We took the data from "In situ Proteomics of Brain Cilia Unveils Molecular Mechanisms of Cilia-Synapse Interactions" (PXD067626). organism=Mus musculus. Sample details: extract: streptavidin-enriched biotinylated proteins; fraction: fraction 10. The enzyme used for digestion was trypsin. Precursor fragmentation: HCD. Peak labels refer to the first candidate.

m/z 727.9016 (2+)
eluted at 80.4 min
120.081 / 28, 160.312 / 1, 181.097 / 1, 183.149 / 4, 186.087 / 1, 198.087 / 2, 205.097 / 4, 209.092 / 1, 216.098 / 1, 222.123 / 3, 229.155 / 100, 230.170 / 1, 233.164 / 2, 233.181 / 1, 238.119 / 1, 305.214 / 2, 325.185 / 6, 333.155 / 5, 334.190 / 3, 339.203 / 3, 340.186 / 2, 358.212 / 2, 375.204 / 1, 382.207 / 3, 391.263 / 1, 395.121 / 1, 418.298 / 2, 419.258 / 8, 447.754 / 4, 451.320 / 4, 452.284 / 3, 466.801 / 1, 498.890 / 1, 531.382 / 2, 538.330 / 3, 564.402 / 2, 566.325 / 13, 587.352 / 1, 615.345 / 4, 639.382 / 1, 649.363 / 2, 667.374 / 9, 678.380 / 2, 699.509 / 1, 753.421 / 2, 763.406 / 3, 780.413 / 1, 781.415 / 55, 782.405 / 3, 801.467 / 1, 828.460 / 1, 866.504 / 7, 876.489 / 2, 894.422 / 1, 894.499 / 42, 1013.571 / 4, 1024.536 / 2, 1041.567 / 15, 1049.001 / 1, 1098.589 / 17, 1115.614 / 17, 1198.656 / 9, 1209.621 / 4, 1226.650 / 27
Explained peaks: 120.081: Imm-F; 186.087: internal GQ; 198.087: internal TN-H2O; 205.097: internal FG; 216.098: internal TN; 229.155: y2; 305.214: whole tag; 333.155: internal FGQ; 339.203: y3-H2O; 340.186: y3-NH3; 375.204: internal NLF; 391.263: a1; 419.258: b1; 538.330: a2; 566.325: b2; 639.382: a3; 649.363: b3-H2O; 667.374: b3; 753.421: a4; 763.406: b4-H2O; 781.415: b4; 866.504: a5; 876.489: b5-H2O; 894.499: b5; 1013.571: a6; 1024.536: b6-NH3; 1041.567: b6; 1098.589: b7; 1198.656: a8; 1209.621: b8-NH3; 1226.650: b8
Proposed peptide: (tmtpro)-NFTNLFGQPL
Est. probability: 0.99
Not ruled out: none close
Modified residues: a TMTpro tag on the N-terminus | Monoisotopic mass: 1453.7890 Da | Precursor error: -0.2 ppm | Bonds covered: 8 of 9 | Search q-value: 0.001 | From protein: Protein SCAI (Scai, Q8C8N2) | Taxon: Mus musculus | Peptide ends: one end was not made by the enzyme | Order not fixed by the main ion series: P9-L10